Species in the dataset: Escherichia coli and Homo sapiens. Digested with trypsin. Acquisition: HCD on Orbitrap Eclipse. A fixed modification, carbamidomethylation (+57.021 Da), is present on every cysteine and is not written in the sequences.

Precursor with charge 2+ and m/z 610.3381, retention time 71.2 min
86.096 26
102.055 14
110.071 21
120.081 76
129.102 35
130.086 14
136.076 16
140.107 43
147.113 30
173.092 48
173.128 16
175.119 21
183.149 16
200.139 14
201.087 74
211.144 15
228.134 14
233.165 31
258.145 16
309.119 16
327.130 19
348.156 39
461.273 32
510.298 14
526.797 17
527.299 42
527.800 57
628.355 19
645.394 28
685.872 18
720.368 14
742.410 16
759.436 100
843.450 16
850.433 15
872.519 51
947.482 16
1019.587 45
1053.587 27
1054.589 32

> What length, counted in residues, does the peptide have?
The peptide has 10 residues.

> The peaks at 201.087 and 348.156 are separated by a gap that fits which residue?
The gap amounts to 147.069; the matching residue is phenylalanine (F) at residue mass 147.068.

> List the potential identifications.
AEFLNK[Propionyl]SVQK - 90%

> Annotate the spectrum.
y1 (147.11); y4 (461.27); y5 (645.39); y6 (759.44); y7 (872.52); y8 (1019.59); y8 2+ (510.30); b2 (201.09); b3 (348.16); y1-H2O (129.10); y1-NH3 (130.09); y2-NH3 (258.15); y6-NH3 (742.41); a2 (173.09); internal LN-CO (200.14); internal LN (228.13); imm. L/I (86.10); imm. E (102.06); imm. F (120.08)

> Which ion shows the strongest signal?
At m/z 759.436 the ion is y6, which denotes the last 6 residues (NKSVQK), charge 1+.

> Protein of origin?
Caldesmon (CALD1, Q05682, Homo sapiens), residues 650 to 659.

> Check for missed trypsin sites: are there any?
Zero missed sites.

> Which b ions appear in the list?
b2 and b3.